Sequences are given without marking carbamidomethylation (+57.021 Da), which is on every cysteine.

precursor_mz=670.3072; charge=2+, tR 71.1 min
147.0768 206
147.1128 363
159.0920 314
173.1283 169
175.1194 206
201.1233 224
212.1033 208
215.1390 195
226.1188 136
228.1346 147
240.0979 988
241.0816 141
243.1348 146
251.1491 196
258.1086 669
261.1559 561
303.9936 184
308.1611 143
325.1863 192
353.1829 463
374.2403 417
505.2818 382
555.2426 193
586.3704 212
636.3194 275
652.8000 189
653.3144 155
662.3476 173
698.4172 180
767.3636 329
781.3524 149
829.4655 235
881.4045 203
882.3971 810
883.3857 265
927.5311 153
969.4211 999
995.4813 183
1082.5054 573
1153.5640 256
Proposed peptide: EQLSDMMMLNK
Confidence: secure, 99%
Not ruled out: nothing close
Theoretical neutral mass: 1338.5982 Da; Precursor mass error: +1.2 ppm; Explained intensity: 63%; Bonds covered: 9 of 10; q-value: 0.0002; Organism: Bos taurus; Order taken from the database: E1-Q2
Interpreted peaks:
- y8, 969.4211
- b2-H2O, 240.0979
- y7, 882.3971
- b2, 258.1086
- y9, 1082.5054
- y2, 261.1559
- b3-H2O, 353.1829
- y3, 374.2403
- y4, 505.2818
- y1, 147.1128
- y6, 767.3636
- y5, 636.3194
- internal LS, 201.1233
- b5-H2O, 555.2426
- internal LS-CO, 173.1283
- internal LN, 228.1346
- b2-NH3, 241.0816

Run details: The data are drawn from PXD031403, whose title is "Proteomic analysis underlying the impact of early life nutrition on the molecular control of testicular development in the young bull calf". Source organism: Bos taurus. The sample: material: testes parenchyma. Proteolysis was carried out with trypsin. Precursors were fragmented using HCD; instrument: Q Exactive.